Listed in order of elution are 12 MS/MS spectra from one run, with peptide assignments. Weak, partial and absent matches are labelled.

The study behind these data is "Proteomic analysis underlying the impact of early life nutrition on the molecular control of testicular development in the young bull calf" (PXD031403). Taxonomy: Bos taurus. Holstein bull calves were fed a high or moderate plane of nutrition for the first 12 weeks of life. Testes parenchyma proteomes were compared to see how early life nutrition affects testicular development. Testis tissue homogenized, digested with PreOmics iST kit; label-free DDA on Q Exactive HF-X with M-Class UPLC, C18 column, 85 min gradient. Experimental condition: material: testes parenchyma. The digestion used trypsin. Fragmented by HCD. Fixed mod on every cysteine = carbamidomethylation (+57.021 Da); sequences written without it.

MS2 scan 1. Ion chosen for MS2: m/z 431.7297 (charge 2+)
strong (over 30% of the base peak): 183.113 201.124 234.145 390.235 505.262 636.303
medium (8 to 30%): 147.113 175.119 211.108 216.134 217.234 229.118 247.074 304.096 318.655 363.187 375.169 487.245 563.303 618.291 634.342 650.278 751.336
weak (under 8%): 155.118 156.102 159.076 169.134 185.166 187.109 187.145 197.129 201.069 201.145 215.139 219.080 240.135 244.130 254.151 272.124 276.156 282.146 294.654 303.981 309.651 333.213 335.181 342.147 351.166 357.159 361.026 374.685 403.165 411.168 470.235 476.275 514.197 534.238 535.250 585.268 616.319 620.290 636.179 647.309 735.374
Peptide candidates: {"EVASLSEK": "99%"}
Peaks accounted for: {"201.124": "a2", "634.342": "y6", "147.113": "y1", "211.108": "b2-H2O", "563.303": "y5", "363.187": "y3", "229.118": "b2", "476.275": "y4", "276.156": "y2", "282.146": "b3-H2O"}
Apparently also in the isolation window: EVMDGVSK (2+), giving y2 234.145, y3 333.213, y4 390.235, y5 505.262, y6 636.303, y7 735.374

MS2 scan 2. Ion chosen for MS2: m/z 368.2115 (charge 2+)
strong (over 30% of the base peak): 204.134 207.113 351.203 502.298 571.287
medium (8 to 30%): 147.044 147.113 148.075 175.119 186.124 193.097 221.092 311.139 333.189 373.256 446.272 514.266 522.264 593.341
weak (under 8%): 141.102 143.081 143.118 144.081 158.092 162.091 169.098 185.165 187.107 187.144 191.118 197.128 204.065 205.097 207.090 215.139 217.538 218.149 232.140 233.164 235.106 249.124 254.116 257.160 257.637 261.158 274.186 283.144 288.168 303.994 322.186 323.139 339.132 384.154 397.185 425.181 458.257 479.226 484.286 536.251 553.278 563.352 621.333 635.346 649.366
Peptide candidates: {"AAFLTGR": "90%"}
Peaks accounted for: {"333.189": "y3", "446.272": "y4", "593.341": "y5", "175.119": "y1", "232.140": "y2", "143.081": "b2", "158.092": "y1-NH3", "288.168": "y5-H2O^2"}

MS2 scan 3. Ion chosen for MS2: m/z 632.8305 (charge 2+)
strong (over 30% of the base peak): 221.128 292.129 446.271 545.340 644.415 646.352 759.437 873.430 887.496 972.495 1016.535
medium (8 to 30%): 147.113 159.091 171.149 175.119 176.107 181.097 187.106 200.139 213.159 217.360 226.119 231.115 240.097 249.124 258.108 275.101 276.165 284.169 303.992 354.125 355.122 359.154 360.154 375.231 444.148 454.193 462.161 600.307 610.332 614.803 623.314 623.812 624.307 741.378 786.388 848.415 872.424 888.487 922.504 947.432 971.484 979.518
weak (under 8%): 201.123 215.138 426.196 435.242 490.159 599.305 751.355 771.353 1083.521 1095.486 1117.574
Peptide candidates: {"FTEQDVVAVTR": "99%"}
Peaks accounted for: {"759.437": "y7", "545.340": "y5", "887.496": "y8", "1016.535": "y9", "446.271": "y4", "221.128": "a2", "644.415": "y6", "231.115": "b2-H2O", "175.119": "y1", "249.124": "b2", "276.165": "y2", "872.424": "b8-H2O", "360.154": "b3-H2O", "624.307": "precursor-NH3^2", "258.108": "internal EQ", "359.154": "internal TEQ", "971.484": "b9-H2O", "375.231": "y3", "240.097": "internal EQ-H2O", "201.123": "internal VT", "435.242": "y8-H2O^2", "1117.574": "y10"}

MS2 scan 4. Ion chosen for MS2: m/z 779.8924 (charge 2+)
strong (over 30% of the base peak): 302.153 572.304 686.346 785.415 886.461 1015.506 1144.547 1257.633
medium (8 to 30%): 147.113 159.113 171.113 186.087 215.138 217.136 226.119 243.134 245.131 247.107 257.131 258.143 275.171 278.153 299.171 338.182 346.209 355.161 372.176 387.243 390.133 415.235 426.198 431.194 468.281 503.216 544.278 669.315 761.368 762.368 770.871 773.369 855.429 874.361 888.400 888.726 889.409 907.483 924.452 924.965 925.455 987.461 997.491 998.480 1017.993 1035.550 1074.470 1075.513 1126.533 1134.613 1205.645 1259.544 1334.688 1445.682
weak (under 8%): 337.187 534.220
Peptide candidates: {"LGMLEETVNPEAQK": "99%"}
Peaks accounted for: {"1144.547": "y10", "572.304": "y5", "1015.506": "y9", "302.153": "b3", "886.461": "y8", "686.346": "y6", "785.415": "y7", "1257.633": "y11", "147.113": "y1", "387.243": "a4", "243.134": "internal LE", "426.198": "internal PEAQ", "346.209": "y3", "1126.533": "y10-H2O", "275.171": "y2", "997.491": "y9-H2O", "217.136": "internal ML-CO", "431.194": "internal GMLE", "372.176": "internal LEE", "415.235": "b4", "669.315": "y6-NH3", "258.143": "y2-NH3", "544.278": "b5", "503.216": "internal MLEE", "215.138": "internal LE-CO", "998.480": "y9-NH3", "1445.682": "y13", "855.429": "b8-H2O", "171.113": "b2", "245.131": "internal ML"}

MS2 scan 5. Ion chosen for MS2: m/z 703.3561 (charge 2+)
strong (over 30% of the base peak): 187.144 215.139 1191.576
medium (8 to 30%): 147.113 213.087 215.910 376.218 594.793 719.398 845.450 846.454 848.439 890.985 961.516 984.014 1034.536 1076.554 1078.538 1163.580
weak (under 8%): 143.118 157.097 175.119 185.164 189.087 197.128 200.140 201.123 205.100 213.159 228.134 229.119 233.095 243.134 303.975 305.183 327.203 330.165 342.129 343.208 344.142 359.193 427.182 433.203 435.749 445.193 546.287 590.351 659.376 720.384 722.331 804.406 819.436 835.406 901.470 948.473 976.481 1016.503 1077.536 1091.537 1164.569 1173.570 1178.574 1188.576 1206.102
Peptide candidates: {"EIFDNQLLEER": "90%"}
Peaks accounted for: {"215.139": "a2", "1163.580": "y9", "1016.503": "y8", "659.376": "y5", "243.134": "b2", "546.287": "y4", "901.470": "y7", "433.203": "y3", "175.119": "y1"}

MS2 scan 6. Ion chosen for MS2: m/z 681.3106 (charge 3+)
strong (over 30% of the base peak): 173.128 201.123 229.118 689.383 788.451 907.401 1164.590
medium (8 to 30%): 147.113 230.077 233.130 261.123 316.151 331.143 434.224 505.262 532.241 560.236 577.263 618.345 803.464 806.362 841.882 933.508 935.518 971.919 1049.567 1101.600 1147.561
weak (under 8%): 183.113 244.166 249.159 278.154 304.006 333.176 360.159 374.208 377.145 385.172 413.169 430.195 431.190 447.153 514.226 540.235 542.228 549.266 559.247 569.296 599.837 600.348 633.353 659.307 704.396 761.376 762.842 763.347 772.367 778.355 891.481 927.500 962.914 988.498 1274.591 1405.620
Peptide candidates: {"VEMASGEERAEALEMMMK": "90%"}
Peaks accounted for: {"201.123": "a2", "907.401": "y16^2", "229.118": "b2", "841.882": "y15^2", "806.362": "y14^2", "261.123": "y2-NH3", "147.113": "y1", "971.919": "y17^2", "763.347": "y13^2 iso1", "278.154": "y2", "762.842": "y13^2", "431.190": "b4", "540.235": "y4", "962.914": "y17-H2O^2", "360.159": "b3"}

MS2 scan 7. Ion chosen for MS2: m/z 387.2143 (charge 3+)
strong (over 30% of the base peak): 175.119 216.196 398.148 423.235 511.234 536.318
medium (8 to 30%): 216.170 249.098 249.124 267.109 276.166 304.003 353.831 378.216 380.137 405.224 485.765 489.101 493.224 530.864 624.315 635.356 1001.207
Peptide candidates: {"EHMILLFTR": "99%"}
Peaks accounted for: {"423.235": "y3", "398.148": "b3", "536.318": "y4", "511.234": "b4", "175.119": "y1", "624.315": "b5", "276.166": "y2", "267.109": "b2", "380.137": "b3-H2O", "493.224": "b4-H2O", "249.098": "b2-H2O", "249.124": "internal FT", "405.224": "y3-H2O"}

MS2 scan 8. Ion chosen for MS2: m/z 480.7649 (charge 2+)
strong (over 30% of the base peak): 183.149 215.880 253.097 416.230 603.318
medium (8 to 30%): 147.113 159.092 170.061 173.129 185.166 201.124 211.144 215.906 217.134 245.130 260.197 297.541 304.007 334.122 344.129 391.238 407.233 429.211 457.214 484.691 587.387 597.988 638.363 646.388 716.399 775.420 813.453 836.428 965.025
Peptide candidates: {"FPLPDMLK": "99%"}
Peaks accounted for: {"603.318": "y5", "813.453": "y7", "716.399": "y6", "407.233": "y7^2", "245.130": "b2", "147.113": "y1", "457.214": "internal LPDM", "217.134": "a2", "344.129": "internal PDM", "391.238": "y3", "260.197": "y2"}

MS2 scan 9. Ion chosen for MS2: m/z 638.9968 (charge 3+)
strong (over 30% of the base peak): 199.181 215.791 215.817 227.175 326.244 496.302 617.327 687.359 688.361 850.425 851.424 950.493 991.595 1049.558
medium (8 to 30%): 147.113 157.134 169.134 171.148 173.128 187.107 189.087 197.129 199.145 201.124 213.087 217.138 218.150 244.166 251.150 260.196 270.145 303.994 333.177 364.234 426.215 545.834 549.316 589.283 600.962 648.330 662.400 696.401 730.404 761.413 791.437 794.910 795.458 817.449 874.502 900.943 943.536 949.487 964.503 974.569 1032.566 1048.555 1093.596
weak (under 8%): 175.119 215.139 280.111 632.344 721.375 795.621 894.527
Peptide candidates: {"IHLGQLECFSLGNLDAK": "99%"}
Peaks accounted for: {"617.327": "y6", "817.449": "y8", "730.404": "y7", "147.113": "y1", "791.437": "b7", "964.503": "y9", "201.124": "y2-NH3", "549.316": "b5", "662.400": "b6", "218.150": "y2", "251.150": "b2", "333.177": "y3", "364.234": "b3"}
Apparently also in the isolation window: LLVVYPWTQR (2+), giving y1 175.119, b2 227.175, b3 326.244, y5 687.359, y6 850.425, y7 949.487, y8 1048.555

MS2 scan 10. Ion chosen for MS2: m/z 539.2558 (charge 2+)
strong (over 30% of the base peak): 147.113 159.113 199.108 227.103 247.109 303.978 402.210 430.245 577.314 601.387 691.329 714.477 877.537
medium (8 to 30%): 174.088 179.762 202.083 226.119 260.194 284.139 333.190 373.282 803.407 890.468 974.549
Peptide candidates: {"[-17.0265]-QYPEFPWK": "99%"}
Peaks accounted for: {"402.210": "y6^2", "247.109": "a2", "430.245": "y3", "577.314": "y4", "147.113": "y1", "803.407": "y6", "333.190": "y2"}

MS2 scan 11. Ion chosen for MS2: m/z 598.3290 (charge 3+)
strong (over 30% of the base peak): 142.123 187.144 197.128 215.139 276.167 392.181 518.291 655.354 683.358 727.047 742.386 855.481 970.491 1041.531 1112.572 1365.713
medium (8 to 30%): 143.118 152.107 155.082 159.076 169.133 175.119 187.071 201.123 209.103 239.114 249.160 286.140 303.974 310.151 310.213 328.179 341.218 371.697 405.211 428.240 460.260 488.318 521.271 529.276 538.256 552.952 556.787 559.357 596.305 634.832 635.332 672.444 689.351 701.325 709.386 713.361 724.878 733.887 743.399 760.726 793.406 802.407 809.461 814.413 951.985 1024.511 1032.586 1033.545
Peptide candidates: {"GLDIPEVDLVVQSSPPK": "60%"}
Peaks accounted for: {"1365.713": "b13", "286.140": "b3", "341.218": "y3", "143.118": "a2", "1033.545": "b10-H2O"}
Apparently also in the isolation window: LTLYDIAHTPGVAADLSHIETR (4+), giving y1 175.119, b2 215.139, y2 276.167, y3 405.211, y4 518.291, y5 655.354, y6 742.386, y8 970.491, y9 1041.531, y10 1112.572

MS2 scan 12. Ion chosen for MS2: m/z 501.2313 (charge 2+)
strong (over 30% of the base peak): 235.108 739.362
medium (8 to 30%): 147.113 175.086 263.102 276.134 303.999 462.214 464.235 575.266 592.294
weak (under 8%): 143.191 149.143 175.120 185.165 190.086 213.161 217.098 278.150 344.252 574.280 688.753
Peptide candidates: {"DFFQWMK": "99%"}
Peaks accounted for: {"235.108": "a2", "739.362": "y5", "276.134": "internal FQ", "464.235": "y3", "575.266": "y4-NH3", "263.102": "b2", "592.294": "y4", "462.214": "internal FQW", "147.113": "y1", "574.280": "y4-H2O", "278.150": "y2"}